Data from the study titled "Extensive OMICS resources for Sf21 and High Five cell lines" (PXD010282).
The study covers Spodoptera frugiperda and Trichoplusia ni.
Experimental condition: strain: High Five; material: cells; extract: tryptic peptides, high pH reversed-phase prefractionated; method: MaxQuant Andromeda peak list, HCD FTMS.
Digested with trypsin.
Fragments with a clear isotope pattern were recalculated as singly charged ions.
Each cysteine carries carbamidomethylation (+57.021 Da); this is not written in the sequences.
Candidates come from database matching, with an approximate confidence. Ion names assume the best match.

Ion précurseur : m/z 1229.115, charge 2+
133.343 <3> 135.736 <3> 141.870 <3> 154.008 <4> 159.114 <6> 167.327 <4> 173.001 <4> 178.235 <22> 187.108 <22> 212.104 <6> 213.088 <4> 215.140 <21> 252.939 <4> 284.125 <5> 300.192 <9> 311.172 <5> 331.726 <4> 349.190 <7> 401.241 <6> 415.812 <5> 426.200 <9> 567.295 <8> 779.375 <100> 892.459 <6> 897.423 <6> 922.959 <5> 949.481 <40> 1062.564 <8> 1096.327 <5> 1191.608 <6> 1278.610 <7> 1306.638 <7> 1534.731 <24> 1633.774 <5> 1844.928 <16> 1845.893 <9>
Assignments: 349.190: y3+ | 567.295: y5+ | 779.375: y7+ | 892.459: y8+ | 949.481: y9+ | 1062.564: y10+ | 1191.608: y11+ | 1306.638: y12+ | 922.959: y17++ | 187.108: b2+ | 300.192: b3+ | 401.241: b4+ | 159.114: a2+ | 212.104: int. PN | 213.088: int. PD | 215.140: int. IT | 284.125: int. PDA | 311.172: int. PNV | 426.200: int. DPNV
Hits:
1. SVITPDPNVDIDEIGIPDAFAMK (confident, 99%)
Mods: none | Chemical formula: C109H173N25O37S | Calculated mass: 2456.2145 Da | Bond coverage: 12 of 22 | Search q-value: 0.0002 | Precursor neutral mass: 2456.215 Da | Residues whose order the peaks leave open: S1-V2, P5-D6, P7-I11, P17-D18, A19-F20, A21-K23